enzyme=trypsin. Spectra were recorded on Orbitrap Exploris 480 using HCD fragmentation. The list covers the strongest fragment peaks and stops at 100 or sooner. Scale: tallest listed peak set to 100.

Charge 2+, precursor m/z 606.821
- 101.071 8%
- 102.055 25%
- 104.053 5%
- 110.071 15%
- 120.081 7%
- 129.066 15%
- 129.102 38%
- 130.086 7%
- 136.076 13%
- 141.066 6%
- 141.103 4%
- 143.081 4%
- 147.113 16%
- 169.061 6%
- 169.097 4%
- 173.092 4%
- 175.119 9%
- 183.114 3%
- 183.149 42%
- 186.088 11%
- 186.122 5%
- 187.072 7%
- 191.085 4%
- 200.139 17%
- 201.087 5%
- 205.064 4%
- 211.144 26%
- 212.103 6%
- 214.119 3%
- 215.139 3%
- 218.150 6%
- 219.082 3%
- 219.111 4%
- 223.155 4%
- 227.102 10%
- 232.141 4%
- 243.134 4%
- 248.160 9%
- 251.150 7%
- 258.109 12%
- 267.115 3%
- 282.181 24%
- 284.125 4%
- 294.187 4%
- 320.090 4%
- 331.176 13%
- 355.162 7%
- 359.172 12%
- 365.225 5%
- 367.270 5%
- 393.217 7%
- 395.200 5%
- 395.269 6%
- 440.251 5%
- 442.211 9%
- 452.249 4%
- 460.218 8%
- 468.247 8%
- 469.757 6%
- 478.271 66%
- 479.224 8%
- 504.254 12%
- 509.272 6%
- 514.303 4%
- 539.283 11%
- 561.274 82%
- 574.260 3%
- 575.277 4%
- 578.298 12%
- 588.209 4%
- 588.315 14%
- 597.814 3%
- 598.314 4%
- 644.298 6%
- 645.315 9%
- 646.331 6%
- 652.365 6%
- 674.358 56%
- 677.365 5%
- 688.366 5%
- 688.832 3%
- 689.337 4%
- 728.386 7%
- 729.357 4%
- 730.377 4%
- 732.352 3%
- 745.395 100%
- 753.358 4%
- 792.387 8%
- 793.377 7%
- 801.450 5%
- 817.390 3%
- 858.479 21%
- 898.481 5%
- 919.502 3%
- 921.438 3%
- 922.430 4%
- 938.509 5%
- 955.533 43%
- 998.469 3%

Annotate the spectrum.
175.119 y1; 232.141 y2; 504.254 y5; 561.274 y6; 674.358 y7; 745.395 y8; 858.479 y9; 955.533 y10; 478.271 y10^2; 129.066 b2; 258.109 b3; 355.162 b4; 468.247 b5; 539.283 b6; 652.365 b7; 938.509 y10-NH3; 469.757 y10-NH3^2; 101.071 a2; 440.251 a5; 597.814 prec-H2O^2; 169.061 internal GE-H2O; 183.149 internal PI-CO; 187.072 internal GE; 211.144 internal PI; 227.102 internal EP; 282.181 internal PIA; 284.125 internal GEP; 102.055 immonium E; 598.314 prec-H2O^2 13C

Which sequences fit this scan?
  AGEPIALGGNTGR [99%]

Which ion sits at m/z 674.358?
The peak at m/z 674.358 comes from y7, that is, the last 7 residues (LGGNTGR), charge 1+.

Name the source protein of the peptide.
LysM peptidoglycan-binding domain-containing protein (DWX27_21475, A0A3E4I7M8, Bacteroides intestinalis), residues 176 to 188 (shared; other genes: 1).

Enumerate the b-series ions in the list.
b2, b3, b4, b5, b6 and b7.